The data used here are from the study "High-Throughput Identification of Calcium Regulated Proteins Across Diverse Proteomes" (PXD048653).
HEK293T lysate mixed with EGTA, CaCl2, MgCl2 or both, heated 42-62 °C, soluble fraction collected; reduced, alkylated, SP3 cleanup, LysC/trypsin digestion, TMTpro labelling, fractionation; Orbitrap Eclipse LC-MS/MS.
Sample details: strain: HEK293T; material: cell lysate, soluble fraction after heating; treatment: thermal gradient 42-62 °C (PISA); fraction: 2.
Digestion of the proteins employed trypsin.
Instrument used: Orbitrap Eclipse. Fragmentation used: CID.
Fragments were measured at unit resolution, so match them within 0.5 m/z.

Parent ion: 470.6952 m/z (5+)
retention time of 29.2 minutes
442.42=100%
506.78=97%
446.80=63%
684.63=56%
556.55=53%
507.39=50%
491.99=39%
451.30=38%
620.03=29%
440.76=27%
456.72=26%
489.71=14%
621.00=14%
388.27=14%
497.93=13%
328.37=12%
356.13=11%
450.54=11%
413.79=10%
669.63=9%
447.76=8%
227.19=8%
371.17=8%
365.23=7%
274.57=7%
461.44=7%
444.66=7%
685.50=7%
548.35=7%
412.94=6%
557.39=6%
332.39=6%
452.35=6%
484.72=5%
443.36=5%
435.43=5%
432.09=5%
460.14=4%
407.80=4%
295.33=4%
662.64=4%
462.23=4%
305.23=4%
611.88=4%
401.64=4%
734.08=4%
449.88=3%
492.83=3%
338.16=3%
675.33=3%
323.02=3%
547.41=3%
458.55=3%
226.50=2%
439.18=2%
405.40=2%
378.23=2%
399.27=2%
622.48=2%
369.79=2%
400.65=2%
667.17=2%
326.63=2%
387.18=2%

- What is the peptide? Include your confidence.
  [TMTpro]-K[TMTpro]SSTPEEVK[TMTpro]K[TMTpro]
Match probability: 99%
Runners-up: none

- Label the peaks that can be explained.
  442.42 = y2²⁺; 446.80 = y6³⁺; 451.30 = y1; 452.35 = y1 M+1; 491.99 = y3²⁺; 506.78 = b4²⁺; 556.55 = y4²⁺; 620.03 = b6²⁺; 669.63 = y6²⁺; 684.63 = b7²⁺

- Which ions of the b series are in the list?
  b4, b6 and b7.

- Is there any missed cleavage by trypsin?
  The sequence shows 2: after K1 and K9.

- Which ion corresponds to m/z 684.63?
  It is b7²⁺ at m/z 684.63: the first 7 residues (KSSTPEE), charge 2+.